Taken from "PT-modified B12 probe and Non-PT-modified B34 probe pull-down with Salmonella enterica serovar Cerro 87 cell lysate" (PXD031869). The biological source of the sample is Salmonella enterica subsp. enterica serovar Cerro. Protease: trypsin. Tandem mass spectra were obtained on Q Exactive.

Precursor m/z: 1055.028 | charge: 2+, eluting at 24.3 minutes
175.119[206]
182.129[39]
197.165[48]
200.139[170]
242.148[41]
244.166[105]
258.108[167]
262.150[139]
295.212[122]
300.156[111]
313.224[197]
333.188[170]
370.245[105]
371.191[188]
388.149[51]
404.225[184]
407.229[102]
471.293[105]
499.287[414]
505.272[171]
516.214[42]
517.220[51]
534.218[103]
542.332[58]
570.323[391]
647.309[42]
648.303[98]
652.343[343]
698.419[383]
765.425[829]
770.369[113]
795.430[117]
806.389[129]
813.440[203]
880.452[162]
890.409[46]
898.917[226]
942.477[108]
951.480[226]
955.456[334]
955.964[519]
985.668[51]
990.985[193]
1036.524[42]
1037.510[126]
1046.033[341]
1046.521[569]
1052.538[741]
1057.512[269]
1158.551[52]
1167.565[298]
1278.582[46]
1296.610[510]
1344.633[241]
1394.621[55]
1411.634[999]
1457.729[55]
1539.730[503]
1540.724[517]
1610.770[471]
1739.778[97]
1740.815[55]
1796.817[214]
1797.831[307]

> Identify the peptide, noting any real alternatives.
* KAIGEAKDEDTADIFTAASR, 0.99

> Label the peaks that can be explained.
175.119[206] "y1"
182.129[39] "b2-H2O"
197.165[48] "?"
200.139[170] "b2"
242.148[41] "internal-AIG"
244.166[105] "?"
258.108[167] "internal-GEA"
262.150[139] "y2"
295.212[122] "b3-H2O"
300.156[111] "internal-IGE"
313.224[197] "b3"
333.188[170] "y3"
370.245[105] "b4"
371.191[188] "internal-AIGE"
388.149[51] "?"
404.225[184] "y4"
407.229[102] "?"
471.293[105] "a5"
499.287[414] "b5"
505.272[171] "y5"
516.214[42] "?"
517.220[51] "?"
534.218[103] "?"
542.332[58] "a6"
570.323[391] "b6"
647.309[42] "?"
648.303[98] "?"
652.343[343] "y6"
698.419[383] "b7"
765.425[829] "y7"
770.369[113] "y14²⁺"
795.430[117] "b8-H2O"
806.389[129] "?"
813.440[203] "b8"
880.452[162] "y8"
890.409[46] "y17-NH3²⁺"
898.917[226] "y17²⁺"
942.477[108] "b9"
951.480[226] "y9"
955.456[334] "y18²⁺"
955.964[519] "y18²⁺ 13C"
985.668[51] "?"
990.985[193] "y19²⁺"
1036.524[42] "?"
1037.510[126] "?"
1046.033[341] "?"
1046.521[569] "precursor-NH3²⁺"
1052.538[741] "y10"
1057.512[269] "b10"
1158.551[52] "b11"
1167.565[298] "y11"
1278.582[46] "y12-H2O"
1296.610[510] "y12"
1344.633[241] "b13"
1394.621[55] "y13-NH3"
1411.634[999] "y13"
1457.729[55] "?"
1539.730[503] "y14"
1540.724[517] "y14 13C"
1610.770[471] "y15"
1739.778[97] "?"
1740.815[55] "?"
1796.817[214] "y17"
1797.831[307] "y17 13C"

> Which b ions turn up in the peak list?
b2, b3, b4, b5, b6, b7, b8, b9, b10, b11 and b13.

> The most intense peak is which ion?
Identity of m/z 1411.634: y13 - the last 13 residues (DEDTADIFTAASR), charge 1+.

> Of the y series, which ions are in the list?
y1, y2, y3, y4, y5, y6, y7, y8, y9, y10, y11, y12, y13, y14, y15, y17, y18 and y19.

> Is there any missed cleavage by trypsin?
2, C-terminal to K1 and K7.